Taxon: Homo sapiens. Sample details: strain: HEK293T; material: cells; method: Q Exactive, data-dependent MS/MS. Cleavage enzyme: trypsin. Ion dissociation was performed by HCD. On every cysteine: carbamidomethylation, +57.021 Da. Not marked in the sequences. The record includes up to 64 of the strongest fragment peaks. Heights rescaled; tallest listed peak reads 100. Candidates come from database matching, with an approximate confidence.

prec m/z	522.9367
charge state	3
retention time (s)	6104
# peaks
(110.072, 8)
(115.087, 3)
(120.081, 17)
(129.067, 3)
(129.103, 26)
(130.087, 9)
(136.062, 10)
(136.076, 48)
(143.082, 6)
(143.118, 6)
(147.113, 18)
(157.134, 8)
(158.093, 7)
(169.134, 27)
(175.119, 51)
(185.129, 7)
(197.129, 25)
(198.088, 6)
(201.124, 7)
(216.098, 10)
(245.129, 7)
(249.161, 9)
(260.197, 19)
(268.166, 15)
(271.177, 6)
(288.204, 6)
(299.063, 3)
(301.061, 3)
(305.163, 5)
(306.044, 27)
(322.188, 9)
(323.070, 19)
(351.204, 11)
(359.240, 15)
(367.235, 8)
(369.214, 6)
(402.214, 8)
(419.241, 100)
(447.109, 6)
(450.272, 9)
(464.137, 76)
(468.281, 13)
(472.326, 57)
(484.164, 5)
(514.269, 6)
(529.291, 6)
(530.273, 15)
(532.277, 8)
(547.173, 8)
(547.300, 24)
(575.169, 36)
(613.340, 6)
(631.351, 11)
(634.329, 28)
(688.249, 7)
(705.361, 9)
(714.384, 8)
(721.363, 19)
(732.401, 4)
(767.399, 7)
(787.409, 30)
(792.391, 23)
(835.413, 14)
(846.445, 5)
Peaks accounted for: 120.081 [imm. F]; 136.076 [imm. Y]; 158.093 [y1-NH3]; 169.134 [a2]; 175.119 [y1]; 197.129 [b2]; 198.088 [int(TN-H2O)]; 216.098 [int(TN)]; 245.129 [int(PF)]; 268.166 [int(PVA)]; 305.163 [y2-NH3]; 322.188 [y2]; 367.235 [b4]; 369.214 [int(PVAT)]; 402.214 [y3-NH3]; 419.241 [y3]; 450.272 [b5-H2O]; 468.281 [b5]; 529.291 [y4-H2O]; 530.273 [y4-NH3]; 532.277 [int(PVATY)]; 547.300 [y4]; 613.340 [b6-H2O]; 631.351 [b6]; 634.329 [y5]; 714.384 [b7-H2O]; 721.363 [y6]; 732.401 [b7]; 835.413 [y7]; 846.445 [b8]
Hits:
1) VPVATYTNSSQPFR [98%]
Modified residues: none
Mass error: +2.8 ppm
Matched intensity: 51%
Cleavages seen: 11 of 13
Protein: DNA polymerase delta subunit 2 (POLD2, P49005)
Organism: Homo sapiens
Neutral mass: 1565.788 Da